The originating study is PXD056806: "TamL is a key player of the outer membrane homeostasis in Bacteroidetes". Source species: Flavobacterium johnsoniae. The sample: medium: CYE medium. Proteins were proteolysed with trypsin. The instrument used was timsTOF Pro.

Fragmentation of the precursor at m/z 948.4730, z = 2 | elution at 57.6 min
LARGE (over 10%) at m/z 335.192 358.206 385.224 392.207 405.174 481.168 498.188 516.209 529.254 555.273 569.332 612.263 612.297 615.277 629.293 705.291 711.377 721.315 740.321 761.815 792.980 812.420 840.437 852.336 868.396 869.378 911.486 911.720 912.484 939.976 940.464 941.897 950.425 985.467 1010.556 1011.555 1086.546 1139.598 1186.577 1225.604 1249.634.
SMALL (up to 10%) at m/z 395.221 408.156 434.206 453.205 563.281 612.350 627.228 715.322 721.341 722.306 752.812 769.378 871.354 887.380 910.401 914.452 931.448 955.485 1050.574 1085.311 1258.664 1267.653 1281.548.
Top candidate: ESGNQLQEVVTVGYGTSK
Estimated confidence: confident, 99%
Runners-up: n/a
Chemical formula: C80H130N22O31
Precursor mass error: +2.2 ppm
Bonds covered: 12 of 17
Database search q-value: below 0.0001
From protein: Ca-activated chloride channel family protein (SAMN05444388_102617, A0A1M5JNH1)
Measured neutral mass: 1894.931 Da
Fragment annotation:
335.192 → y3
392.207 → y4
555.273 → y5
612.297 → y6
711.377 → y7
812.420 → y8
911.486 → y9
1010.556 → y10
1139.598 → y11
1267.653 → y12
840.437 → y16++
516.209 → b5
629.293 → b6
985.467 → b9
1249.634 → y12-H2O
498.188 → b5-H2O
612.263 → b6-NH3
740.321 → b7-NH3
868.396 → b8-H2O
869.378 → b8-NH3
939.976 → p-NH3++